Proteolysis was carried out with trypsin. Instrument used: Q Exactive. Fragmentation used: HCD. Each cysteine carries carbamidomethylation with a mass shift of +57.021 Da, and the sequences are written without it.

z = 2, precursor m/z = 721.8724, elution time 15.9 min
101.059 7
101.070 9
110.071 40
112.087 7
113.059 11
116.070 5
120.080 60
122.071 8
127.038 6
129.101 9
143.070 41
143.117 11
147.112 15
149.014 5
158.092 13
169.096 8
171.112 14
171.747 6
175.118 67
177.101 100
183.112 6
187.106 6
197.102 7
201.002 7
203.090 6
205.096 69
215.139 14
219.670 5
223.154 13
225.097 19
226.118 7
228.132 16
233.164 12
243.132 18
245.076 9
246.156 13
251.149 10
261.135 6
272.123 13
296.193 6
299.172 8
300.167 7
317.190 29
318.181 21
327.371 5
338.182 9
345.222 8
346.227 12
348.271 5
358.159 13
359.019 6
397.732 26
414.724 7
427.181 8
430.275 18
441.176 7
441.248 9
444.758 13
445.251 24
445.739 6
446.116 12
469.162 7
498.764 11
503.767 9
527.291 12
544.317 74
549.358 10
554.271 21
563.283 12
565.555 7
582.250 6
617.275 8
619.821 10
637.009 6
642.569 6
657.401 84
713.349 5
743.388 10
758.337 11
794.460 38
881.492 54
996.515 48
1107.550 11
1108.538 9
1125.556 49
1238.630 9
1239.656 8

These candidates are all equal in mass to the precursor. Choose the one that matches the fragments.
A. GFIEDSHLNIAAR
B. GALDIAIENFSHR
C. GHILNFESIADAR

Result: A, GFIEDSHLNIAAR. Matching the b and y ions to the spectrum gives 18 for A, 1 for B and 2 for C.

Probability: 99%
Peak assignments: 110.071 -> imm. H, 112.087 -> imm. R-NH3, 120.080 -> imm. F, 158.092 -> y1-NH3, 175.118 -> y1, 177.101 -> a2, 197.102 -> int SH-CO, 205.096 -> b2, 215.139 -> int IE-CO, 223.154 -> int HL-CO, 225.097 -> int SH, 228.132 -> int LN, 243.132 -> int IE, 245.076 -> int ED, 246.156 -> y2, 251.149 -> int HL, 299.172 -> int NIA, 300.167 -> b3-H2O, 317.190 -> y3, 318.181 -> b3, 338.182 -> int SHL, 358.159 -> int IED, 397.732 -> y7++, 430.275 -> y4, 441.248 -> y8++, 469.162 -> int EDSH, 498.764 -> y9++, 527.291 -> y5-NH3, 544.317 -> y5, 554.271 -> y10-H2O++, 563.283 -> y10++, 619.821 -> y11++, 657.401 -> y6, 713.349 -> prec-NH3++, 794.460 -> y7, 881.492 -> y8, 996.515 -> y9, 1107.550 -> y10-H2O, 1108.538 -> b10-H2O, 1125.556 -> y10, 1238.630 -> y11